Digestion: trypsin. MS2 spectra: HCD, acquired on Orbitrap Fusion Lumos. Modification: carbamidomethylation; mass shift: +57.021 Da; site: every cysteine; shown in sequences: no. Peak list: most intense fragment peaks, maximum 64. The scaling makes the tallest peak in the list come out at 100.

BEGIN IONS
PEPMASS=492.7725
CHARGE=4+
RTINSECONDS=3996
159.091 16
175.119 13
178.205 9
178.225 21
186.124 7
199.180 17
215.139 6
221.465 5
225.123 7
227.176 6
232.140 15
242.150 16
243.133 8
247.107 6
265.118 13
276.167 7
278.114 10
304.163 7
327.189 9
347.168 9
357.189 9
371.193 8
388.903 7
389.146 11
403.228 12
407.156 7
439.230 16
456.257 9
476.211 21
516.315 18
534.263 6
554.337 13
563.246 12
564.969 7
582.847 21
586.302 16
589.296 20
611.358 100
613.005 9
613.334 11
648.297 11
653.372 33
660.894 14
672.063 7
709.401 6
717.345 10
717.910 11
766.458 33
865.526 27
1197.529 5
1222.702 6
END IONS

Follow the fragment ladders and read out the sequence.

In neutral form, the 4+ precursor at m/z 492.7725 has a mass of 1967.061 Da.

y series, C-terminal end first, starting from the mass of water plus a proton (19.018):
y1 175.119: +156.101 = R
y2 304.163: +129.044 = E
y3 403.228: +99.065 = V
y4 516.315: +113.087 = L/I
y5 653.372: +137.057 = H
y6 766.458: +113.086 = L/I
y7 865.526: +99.068 = V
Spacing between the final y ion and MH+: 1102.54 = a gap that this step does not resolve

b series, N-terminal residue first, counted from a proton (1.007):
b2 242.150: +241.143 = a gap that could be L/I + Q
b3 371.193: +129.043 = E
b4 534.263: +163.070 = Y
b5 648.297: +114.034 = N

Joining the ladders at b 648.297 and y 865.526: 455.25 = a gap that this step does not resolve

Result: <gap 241.143>EYN<gap 455.25>VLHLVER, incomplete where a mass is shown. L is written for L/I.

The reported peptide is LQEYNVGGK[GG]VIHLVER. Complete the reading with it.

LQ weighs 241.143, for the gap of 241.143.
VGGK[GG] weighs 455.249, for the gap of 455.25.
Whole peptide: calculated 1967.059 Da, measured 1967.061.

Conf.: 99%
Peak labels: 175.12 (y_1), 225.12 (b_2-17), 242.15 (b_2), 278.11 (int(YN)), 304.16 (y_2), 327.19 (y_5^2+), 357.19 (int(GGK[GG])), 371.19 (b_3), 388.90 (y_9^3+), 389.15 (int(EYN-18)), 403.23 (y_3), 407.16 (int(EYN)), 456.26 (int(VGGK[GG])), 516.32 (y_4), 534.26 (b_4), 554.34 (y_8^2+), 582.85 (y_9^2+), 611.36 (y_10^2+), 648.30 (b_5), 653.37 (y_5), 660.89 (y_11^2+), 709.40 (y_12-17^2+), 717.91 (y_12^2+), 766.46 (y_6), 865.53 (y_7)